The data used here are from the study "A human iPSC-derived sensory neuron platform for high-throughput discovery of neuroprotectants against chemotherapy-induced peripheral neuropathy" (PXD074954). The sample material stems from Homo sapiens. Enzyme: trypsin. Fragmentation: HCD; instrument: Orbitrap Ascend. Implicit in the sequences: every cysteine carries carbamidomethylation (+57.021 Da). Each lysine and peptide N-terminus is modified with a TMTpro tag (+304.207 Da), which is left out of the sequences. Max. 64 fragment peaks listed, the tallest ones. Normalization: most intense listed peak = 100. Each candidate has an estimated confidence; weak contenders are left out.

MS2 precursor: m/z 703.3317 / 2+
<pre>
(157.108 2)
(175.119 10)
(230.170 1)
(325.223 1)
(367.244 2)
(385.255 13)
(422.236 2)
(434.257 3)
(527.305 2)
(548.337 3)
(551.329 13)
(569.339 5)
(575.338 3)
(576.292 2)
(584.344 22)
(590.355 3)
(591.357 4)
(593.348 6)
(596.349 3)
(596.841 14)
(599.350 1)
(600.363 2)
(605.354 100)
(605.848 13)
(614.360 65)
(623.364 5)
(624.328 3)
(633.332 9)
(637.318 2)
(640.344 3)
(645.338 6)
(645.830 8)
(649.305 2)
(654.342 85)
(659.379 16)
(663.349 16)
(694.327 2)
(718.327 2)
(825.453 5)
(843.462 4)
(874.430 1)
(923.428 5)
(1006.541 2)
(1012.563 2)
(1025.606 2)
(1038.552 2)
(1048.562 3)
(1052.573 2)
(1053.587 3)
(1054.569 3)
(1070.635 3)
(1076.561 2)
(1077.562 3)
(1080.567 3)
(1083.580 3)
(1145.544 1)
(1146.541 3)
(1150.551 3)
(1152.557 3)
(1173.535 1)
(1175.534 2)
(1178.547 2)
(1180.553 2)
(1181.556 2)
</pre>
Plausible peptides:
1) ERS(+79.97)PS(+79.97)PLR (near certain)
Theoretical neutral mass: 1404.6488 Da | Precursor error: +0.0 ppm | Bond coverage: 5 of 7 | Species: Homo sapiens | Measured neutral mass: 1404.649 Da | Order not shown by the fragments: P4-S5, P6-L7
What each peak is:
ion	m/z
y1-H2O	157.108
y1	175.119
y3-H2O	367.244
y3	385.255
b1	434.257
y5-H3PO4	551.329
b2	590.355
y5	649.305
parent-H3PO4(2+)	654.342
b3-H3PO4	659.379
parent-H2O(2+)	694.327
y6-H3PO4	718.327
y7-H3PO4	874.430
b5-H3PO4	923.428